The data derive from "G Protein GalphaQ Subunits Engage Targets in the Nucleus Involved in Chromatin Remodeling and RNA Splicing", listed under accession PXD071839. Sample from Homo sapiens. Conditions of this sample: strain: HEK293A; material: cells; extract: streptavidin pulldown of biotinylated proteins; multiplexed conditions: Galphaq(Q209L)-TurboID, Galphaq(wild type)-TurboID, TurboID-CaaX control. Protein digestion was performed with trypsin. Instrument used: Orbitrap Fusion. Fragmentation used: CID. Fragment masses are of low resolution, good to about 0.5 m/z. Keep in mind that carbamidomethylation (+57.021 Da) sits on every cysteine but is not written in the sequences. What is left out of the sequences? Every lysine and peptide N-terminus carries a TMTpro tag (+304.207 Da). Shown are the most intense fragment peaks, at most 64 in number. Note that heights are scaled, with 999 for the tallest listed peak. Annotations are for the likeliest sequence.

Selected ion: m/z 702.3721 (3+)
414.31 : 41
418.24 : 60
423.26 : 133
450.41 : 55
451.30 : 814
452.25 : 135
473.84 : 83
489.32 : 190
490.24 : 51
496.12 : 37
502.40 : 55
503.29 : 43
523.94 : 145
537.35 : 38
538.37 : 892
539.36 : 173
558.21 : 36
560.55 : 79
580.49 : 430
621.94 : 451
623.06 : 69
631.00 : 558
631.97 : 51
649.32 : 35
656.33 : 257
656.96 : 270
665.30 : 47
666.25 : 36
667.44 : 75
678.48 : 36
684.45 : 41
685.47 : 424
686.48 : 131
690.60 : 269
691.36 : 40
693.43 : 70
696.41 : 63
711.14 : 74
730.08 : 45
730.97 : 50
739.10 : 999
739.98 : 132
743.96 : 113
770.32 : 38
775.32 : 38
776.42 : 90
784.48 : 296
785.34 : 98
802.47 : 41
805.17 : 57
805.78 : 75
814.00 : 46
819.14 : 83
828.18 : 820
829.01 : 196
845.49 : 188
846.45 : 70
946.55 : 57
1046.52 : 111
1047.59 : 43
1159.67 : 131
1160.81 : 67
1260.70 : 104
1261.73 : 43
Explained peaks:
mz,ion
451.30,y1
538.37,y2
685.47,y3
845.49,y4
423.26,y4^2+
946.55,y5
473.84,y5^2+
418.24,b1
489.32,b2
802.47,b5
1046.52,b7
523.94,b7^2+
1159.67,b8
580.49,b8^2+
1260.70,b9
631.00,b9^2+
828.18,b12^2+
667.44,y3-18
621.94,b9-18^2+
819.14,b12-18^2+
784.48,b5-18 or b11^2+
452.25,y1 isotope
490.24,b2 isotope
539.36,y2 isotope
686.48,y3 isotope
846.45,y4 isotope
1047.59,b7 isotope
1160.81,b8 isotope
1261.73,b9 isotope
Shortlist:
- LAPSEDELTCFSK: secure, 99%
Elemental formula: C80[13C]14H151N17[15N]4O30S | Theoretical neutral mass: 2104.1008 Da | Mass error: -3.0 ppm | Explained intensity: 65% | Bond coverage: 9 of 12 | Protein match: Activating transcription factor 7-interacting protein 1 (ATF7IP, Q6VMQ6) | Position in protein: 442-454 | Residues the ladder does not order: P3-E5, D6-E7